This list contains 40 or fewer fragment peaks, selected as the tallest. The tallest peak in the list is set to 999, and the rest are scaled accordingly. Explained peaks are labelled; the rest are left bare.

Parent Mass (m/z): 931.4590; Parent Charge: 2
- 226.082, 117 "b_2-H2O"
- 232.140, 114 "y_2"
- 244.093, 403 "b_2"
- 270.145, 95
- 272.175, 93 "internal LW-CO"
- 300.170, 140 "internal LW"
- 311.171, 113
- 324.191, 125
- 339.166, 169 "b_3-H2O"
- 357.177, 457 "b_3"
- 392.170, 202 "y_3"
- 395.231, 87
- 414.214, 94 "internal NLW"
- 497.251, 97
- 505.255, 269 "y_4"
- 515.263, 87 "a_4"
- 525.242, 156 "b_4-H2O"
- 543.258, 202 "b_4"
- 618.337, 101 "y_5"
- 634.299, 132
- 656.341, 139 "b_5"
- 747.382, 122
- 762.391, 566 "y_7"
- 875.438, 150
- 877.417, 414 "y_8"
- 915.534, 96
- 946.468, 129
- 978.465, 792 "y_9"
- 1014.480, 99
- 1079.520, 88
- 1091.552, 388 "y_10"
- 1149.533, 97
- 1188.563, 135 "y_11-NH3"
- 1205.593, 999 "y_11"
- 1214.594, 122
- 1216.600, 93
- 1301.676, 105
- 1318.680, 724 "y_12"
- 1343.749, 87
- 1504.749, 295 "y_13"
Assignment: ENLWLNLTDGSILC[+57.0215]GR picked at isotope +1 - 90%
Mods: carbamidomethylation on C14
Explained intensity: 79%
Observed mass: 1860.903 Da (M+1 peak)

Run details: Source organism: Homo sapiens. Recorded for this sample: material: cell lysate tryptic digest; method: 1D RP UHPLC-MS/MS, 240 min gradient. The protease here was trypsin. Fragmentation used: HCD.